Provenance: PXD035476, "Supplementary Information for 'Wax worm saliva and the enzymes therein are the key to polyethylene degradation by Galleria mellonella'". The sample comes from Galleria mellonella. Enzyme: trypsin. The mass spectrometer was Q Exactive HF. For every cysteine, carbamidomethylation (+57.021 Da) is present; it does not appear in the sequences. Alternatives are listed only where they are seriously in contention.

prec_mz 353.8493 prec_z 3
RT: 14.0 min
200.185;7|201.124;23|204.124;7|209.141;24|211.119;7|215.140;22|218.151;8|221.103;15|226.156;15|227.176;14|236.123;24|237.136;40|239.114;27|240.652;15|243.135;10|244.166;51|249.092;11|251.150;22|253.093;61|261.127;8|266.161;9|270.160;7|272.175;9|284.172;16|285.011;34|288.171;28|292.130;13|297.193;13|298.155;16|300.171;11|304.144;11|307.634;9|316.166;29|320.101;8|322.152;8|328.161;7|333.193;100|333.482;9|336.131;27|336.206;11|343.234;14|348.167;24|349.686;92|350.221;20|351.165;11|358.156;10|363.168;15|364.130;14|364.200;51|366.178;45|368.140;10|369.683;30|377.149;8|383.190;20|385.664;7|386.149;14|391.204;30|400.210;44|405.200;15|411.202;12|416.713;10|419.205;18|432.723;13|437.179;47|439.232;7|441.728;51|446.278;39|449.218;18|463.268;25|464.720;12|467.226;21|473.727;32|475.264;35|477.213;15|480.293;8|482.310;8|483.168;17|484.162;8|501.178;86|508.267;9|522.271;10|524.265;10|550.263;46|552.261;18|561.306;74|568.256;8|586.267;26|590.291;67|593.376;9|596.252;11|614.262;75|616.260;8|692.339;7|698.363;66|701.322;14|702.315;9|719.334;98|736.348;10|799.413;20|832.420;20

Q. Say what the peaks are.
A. y2 = 333.193, y3 = 446.278, y4 = 561.306, y5 = 698.363, y5^2+ = 349.686, y6 = 799.413, y6^2+ = 400.210, y7^2+ = 473.727, b2 = 261.127, b5 = 614.262, b5^2+ = 307.634, y2-17 = 316.166, y6-18^2+ = 391.204, y7-64^2+ = 441.728, y7-18^2+ = 464.720, b5-64 = 550.263, b5-18 = 596.252, a5 = 586.267, internal HDI = 366.178, internal M[Oxidation]TH-18 = 368.140, internal M[Oxidation]TH = 386.149, internal THDI = 467.226, internal M[Oxidation]THD = 501.178, internal HDIW = 552.261

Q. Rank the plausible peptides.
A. IM[Oxidation]THDIWK - 99%

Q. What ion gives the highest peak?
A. That peak, m/z 333.193, is y2: the last 2 residues (WK), charge 1+.

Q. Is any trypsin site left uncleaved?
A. No.

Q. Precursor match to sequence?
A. The m/z calculates to 353.8479, so the error is +3.9 ppm.

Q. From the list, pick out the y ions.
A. y2, y3, y4, y5, y6 and y7.